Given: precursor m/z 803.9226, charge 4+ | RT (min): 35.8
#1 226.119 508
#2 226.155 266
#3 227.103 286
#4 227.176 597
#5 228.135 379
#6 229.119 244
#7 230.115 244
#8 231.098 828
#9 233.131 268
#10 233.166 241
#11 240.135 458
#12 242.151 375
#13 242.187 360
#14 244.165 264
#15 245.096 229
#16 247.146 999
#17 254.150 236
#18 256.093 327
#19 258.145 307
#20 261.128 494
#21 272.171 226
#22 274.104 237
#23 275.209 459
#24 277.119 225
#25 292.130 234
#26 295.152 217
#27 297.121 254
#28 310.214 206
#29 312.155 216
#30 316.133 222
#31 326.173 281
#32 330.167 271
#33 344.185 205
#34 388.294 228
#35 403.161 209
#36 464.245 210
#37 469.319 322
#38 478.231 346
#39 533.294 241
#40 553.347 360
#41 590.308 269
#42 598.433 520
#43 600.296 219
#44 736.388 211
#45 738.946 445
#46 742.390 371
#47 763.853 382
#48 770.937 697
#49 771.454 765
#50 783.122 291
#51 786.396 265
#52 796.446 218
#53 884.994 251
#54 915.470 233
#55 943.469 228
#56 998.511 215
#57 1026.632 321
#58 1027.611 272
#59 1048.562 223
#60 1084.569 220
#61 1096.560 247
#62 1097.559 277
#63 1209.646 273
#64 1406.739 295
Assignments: b2 (247.146) | y2 (275.209) | y3 (388.294) | y5 (598.433) | y14-CH4SO++ (738.946) | y27++++ (742.390) | y14++ (770.937) | y16++ (884.994) | a8 (915.470) | b8 (943.469) | y9 (1026.632)
Likeliest peptide: VFIDGTFYGDTDILDPM(ox)AAKGEIEPLLKK, good
Elemental formula: C147H230N32O46S; Calculated mass: 3211.6363 Da; Bond coverage: 8 of 28; Protein: Glutaredoxin (grxD, A0A0K2GHQ0); Observed mass: 3211.661 Da

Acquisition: Origin (species): Nitrospira moscoviensis. Sample details: strain: M-1; genome: NZ_CP011801.1; material: cells; medium: NOB mineral salts medium with nitrite; setting: membrane bioreactor, steady state; extract: membrane protein fraction (DDM solubilised). The protein sample was treated with trypsin for digestion. Mass spectrometer: Q Exactive.